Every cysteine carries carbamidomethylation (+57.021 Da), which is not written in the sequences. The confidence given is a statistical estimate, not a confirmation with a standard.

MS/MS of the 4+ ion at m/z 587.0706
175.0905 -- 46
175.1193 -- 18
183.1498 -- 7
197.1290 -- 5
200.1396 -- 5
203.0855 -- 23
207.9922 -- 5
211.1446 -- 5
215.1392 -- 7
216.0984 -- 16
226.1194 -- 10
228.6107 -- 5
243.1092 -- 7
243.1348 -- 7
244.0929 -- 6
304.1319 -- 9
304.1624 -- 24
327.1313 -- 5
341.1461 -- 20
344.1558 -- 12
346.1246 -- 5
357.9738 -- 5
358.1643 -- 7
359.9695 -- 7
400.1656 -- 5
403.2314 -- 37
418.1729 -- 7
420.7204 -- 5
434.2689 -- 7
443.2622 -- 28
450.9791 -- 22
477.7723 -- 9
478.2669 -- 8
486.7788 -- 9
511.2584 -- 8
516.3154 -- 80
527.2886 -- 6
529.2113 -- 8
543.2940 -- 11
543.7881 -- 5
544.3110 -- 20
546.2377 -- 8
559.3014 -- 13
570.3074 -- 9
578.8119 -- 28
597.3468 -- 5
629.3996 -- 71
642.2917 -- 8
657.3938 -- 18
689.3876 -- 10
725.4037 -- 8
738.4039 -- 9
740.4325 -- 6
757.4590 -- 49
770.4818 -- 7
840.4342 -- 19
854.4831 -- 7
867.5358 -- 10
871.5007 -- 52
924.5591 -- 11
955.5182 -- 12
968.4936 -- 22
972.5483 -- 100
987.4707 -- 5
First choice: NLRVNAGDQPGADLGPLITPQAK (good)
Modifications: none; Calculated monoisotopic mass: 2344.2499 Da; Precursor error: +1.4 ppm; Bond coverage: 10 of 22; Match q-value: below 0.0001; Protein: Methylmalonate-semialdehyde/malonate-semialdehyde dehydrogenase [acylating], mitochondrial (Aldh6a1, Q9EQ20); Organism: Mus musculus
Assignments:
443.2622 y4
544.3110 y5
657.3938 y6
770.4818 y7
867.5358 y8
434.2689 y8++
924.5591 y9
689.3876 y14++
597.3468 b5
725.4037 b7
840.4342 b8
420.7204 b8++
968.4936 b9
527.2886 y5-NH3
200.1396 a2

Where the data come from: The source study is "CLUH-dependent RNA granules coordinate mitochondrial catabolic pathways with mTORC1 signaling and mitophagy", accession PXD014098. Species: Mus musculus. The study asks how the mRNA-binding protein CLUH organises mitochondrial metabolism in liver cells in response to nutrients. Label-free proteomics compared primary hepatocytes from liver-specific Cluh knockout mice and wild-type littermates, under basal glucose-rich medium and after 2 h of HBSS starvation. Sample conditions: material: primary hepatocytes; genotype: liver-specific Cluh knockout. Digestion: trypsin. Fragmentation: HCD; instrument: Q Exactive.